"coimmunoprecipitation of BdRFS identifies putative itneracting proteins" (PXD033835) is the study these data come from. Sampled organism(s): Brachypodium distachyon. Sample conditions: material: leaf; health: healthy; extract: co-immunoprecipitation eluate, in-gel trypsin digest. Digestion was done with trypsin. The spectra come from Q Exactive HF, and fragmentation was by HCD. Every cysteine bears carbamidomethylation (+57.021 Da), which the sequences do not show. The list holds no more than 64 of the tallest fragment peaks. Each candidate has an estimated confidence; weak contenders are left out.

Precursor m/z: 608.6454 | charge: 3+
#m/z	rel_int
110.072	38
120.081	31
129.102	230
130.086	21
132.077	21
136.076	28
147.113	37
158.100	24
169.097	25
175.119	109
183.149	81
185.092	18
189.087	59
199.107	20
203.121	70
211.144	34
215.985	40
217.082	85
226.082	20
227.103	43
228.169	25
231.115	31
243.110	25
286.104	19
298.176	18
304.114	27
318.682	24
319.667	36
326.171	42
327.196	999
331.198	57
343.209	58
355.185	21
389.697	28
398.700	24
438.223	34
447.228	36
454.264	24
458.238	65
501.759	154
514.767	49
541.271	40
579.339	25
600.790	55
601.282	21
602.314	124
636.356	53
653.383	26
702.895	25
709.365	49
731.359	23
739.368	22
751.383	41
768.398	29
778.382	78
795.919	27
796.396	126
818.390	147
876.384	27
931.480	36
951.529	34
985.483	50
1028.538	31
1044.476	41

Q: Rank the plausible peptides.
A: {"PARSEPASPISEPSSPSK": "confident"}

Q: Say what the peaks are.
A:
y1	147.113
y3	331.198
y6	602.314
y7	731.359
y8	818.390
y9	931.480
y10^2	514.767
b2	169.097
b5	541.271
b6^2	319.667
b7	709.365
b7^2	355.185
b8	796.396
b8^2	398.700
b9^2	447.228
y1-H2O	129.102
y1-NH3	130.086
b8-H2O	778.382
b8-H2O^2	389.697
b9-H2O^2	438.223
a8	768.398
internal-SPI	298.176

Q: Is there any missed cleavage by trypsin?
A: Missed sites: 1, after R3.

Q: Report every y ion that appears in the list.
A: y1, y3, y6, y7, y8, y9 and y10.

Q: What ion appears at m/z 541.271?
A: Ion b5 is the peak at m/z 541.271: the first 5 residues (PARSE), charge 1+.

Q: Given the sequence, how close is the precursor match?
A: Error +4.5 ppm vs. calculated m/z 608.6426.